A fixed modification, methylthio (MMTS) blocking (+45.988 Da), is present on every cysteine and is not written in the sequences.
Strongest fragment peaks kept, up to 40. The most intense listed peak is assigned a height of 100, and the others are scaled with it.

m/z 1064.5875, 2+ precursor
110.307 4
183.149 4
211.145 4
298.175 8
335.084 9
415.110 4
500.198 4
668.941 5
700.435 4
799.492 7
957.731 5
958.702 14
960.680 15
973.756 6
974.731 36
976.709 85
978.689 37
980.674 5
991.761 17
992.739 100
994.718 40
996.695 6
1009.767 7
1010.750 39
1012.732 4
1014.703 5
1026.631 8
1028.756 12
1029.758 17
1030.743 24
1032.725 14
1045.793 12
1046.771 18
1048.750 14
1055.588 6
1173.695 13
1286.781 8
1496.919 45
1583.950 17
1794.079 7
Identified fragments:
m/z 700.435: y6
m/z 799.492: y7
m/z 1026.631: y9
m/z 1173.695: y10
m/z 1286.781: y11
m/z 1496.919: y13
m/z 1583.950: y14
m/z 1794.079: y16
m/z 335.084: b3
m/z 415.110: b4-NH3
m/z 1055.588: precursor-H2O^2
What it could be:
  QGCPLSPLLFNIVLEVLAR - 90%
Mass error: +0.9 ppm
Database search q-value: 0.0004
Protein match: LINE-1 retrotransposable element ORF2 protein (O00370)
Neutral mass: 2127.160 Da

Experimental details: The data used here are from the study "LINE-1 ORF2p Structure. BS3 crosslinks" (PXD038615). The specimen is from Homo sapiens. Experimental condition: material: purified full-length ORF2p protein; treatment: BS3 cross-linker. The digestion used trypsin. Data were collected with HCD fragmentation on Orbitrap Exploris 480.